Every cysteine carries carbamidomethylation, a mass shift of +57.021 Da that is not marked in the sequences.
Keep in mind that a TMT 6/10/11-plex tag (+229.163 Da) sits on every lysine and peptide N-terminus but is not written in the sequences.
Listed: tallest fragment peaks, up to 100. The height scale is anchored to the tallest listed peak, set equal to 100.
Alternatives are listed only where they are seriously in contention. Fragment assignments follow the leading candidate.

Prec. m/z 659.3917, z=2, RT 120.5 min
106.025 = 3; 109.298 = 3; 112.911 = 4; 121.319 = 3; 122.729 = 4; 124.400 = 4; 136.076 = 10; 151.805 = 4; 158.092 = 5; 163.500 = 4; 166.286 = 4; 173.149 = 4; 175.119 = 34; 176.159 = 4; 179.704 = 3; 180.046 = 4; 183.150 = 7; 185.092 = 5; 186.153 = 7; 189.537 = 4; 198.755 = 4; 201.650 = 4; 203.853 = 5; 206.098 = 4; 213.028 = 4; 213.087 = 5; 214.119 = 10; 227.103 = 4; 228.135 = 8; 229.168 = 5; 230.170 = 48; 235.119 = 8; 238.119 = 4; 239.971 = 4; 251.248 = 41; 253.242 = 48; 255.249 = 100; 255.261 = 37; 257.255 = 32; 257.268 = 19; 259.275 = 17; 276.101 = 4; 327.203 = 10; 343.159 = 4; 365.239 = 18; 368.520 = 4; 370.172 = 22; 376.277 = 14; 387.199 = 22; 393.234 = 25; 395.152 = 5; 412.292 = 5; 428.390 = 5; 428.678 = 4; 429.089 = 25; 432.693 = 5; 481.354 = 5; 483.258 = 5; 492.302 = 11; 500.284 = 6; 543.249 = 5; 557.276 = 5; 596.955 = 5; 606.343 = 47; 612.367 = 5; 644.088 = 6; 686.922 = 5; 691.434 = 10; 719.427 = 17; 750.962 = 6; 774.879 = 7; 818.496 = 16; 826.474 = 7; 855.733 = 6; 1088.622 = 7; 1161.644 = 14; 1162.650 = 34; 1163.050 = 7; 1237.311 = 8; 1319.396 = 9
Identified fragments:
175.119 y1+ +R
387.199 y3+ +PD
500.284 y4+ +I
826.474 y7+ +NIV
393.234 b1+ +Y
492.302 b2+ +V
606.343 b3+ +N
719.427 b4+ +I
818.496 b5+ +V
158.092 y1-NH3+
370.172 y3-NH3+
483.258 y4-NH3+
365.239 a1+
691.434 a4+
327.203 internal-VNI
136.076 immonium Y
230.170 intact tag
Putative peptide: YVNIVIPDR
Match probability: 99%
Molecular formula: C58[13C]4H101N14[15N]O16 | Explained intensity: 33% | Bond coverage: 7 of 8 | Taxon: Cyprinodon variegatus | Measured neutral mass: 1316.769 Da

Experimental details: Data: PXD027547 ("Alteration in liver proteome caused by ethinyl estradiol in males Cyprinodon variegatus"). The biological source of the sample is Cyprinodon variegatus. Experimental condition: run type: fraction series; material: liver; sex: male; TMT mix: 5 ethinyl estradiol 100 ng/L pools and 5 solvent control (DMSO) pools; time: 7 days exposure. The digest was prepared with trypsin. Spectrometer: LTQ Orbitrap Elite.